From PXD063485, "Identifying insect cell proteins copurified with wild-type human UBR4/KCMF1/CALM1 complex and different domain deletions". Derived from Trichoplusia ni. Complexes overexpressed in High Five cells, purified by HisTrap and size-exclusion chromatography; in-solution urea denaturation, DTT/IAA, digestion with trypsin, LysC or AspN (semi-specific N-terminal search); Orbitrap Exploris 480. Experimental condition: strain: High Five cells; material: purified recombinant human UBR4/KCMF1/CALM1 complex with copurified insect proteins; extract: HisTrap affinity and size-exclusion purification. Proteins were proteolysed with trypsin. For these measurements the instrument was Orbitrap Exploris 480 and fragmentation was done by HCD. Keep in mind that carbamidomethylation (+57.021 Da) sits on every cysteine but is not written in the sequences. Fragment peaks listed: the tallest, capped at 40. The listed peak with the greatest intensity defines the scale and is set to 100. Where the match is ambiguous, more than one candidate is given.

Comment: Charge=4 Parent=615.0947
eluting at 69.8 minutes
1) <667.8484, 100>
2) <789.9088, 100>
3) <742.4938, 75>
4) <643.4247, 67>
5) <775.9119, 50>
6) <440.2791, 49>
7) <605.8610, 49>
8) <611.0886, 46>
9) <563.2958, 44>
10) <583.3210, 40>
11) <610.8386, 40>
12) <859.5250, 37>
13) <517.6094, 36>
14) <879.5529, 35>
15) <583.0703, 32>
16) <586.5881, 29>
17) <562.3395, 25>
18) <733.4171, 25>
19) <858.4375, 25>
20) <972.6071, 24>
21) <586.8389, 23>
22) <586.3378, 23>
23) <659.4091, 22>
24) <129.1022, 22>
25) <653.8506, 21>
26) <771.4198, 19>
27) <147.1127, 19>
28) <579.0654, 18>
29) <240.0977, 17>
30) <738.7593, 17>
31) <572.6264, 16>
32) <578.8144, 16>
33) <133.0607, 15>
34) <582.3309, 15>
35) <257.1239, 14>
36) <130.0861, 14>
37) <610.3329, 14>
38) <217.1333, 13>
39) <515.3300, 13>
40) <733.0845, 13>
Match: DQFHIRMRLHPFHVIRINK (good)
Modified residues: none; Error: +0.4 ppm; Backbone bonds with an ion: 7 of 18; From protein: Large ribosomal subunit protein uL16 (LOC113504531, A0A7E5WQP8); Residues: 83-101; Organism: Trichoplusia ni; Order not fixed by the main ion series: F3-H10, P11-F12, I15-N18
Peak labels: y1-H2O 129.1022, y1-NH3 130.0861, y1 147.1127, y7^2+ 440.2791, y9^2+ 562.3395, b13^3+ 572.6264, y18^4+ 586.3378, y18^4+ 13C 586.5881, y18^4+ 13C2 586.8389, precursor-NH3^4+ 610.8386, precursor-NH3^4+ 13C 611.0886, y5 643.4247, b10^2+ 667.8484, y17^3+ 738.7593, y6 742.4938, b12^2+ 789.9088, b13^2+ 858.4375, y7 879.5529